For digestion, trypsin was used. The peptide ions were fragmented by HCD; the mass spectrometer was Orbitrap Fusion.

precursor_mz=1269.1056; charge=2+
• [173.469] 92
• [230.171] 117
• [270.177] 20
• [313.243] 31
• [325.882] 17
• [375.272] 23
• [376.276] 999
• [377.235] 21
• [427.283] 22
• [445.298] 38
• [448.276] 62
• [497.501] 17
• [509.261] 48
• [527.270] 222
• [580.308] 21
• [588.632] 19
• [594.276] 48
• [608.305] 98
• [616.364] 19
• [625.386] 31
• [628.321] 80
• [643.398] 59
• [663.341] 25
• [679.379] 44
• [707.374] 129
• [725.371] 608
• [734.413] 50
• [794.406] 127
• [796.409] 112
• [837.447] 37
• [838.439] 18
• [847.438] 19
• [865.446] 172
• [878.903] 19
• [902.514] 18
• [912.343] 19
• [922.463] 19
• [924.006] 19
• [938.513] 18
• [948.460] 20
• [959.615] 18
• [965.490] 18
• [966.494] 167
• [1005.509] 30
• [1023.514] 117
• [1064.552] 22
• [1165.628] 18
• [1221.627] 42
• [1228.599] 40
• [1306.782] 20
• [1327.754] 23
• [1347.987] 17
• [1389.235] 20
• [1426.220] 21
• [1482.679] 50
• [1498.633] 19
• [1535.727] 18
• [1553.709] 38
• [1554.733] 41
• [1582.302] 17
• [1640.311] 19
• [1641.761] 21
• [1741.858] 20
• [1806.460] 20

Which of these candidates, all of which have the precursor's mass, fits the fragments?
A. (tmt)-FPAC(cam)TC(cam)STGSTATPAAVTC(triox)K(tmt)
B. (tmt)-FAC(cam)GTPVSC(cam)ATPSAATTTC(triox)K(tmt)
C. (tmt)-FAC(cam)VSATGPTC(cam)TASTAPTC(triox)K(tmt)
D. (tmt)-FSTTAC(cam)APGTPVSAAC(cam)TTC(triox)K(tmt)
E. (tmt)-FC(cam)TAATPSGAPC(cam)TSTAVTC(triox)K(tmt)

(tmt)-FAC(cam)VSATGPTC(cam)TASTAPTC(triox)K(tmt), option C.

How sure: 90%
Matched peaks: y1 = 376.276, y2 = 527.270, y3 = 628.321, y4 = 725.371, y5 = 796.409, b1 = 377.235, b2 = 448.276, b3 = 608.305, b4 = 707.374, b5 = 794.406, b6 = 865.446, b7 = 966.494, b8 = 1023.514, b10 = 1221.627, b12 = 1482.679, y2-H2O = 509.261, b6-H2O = 847.438, b8-H2O = 1005.509, b13-H2O = 1535.727, a3 = 580.308, a4 = 679.379, a6 = 837.447, intact tag = 230.171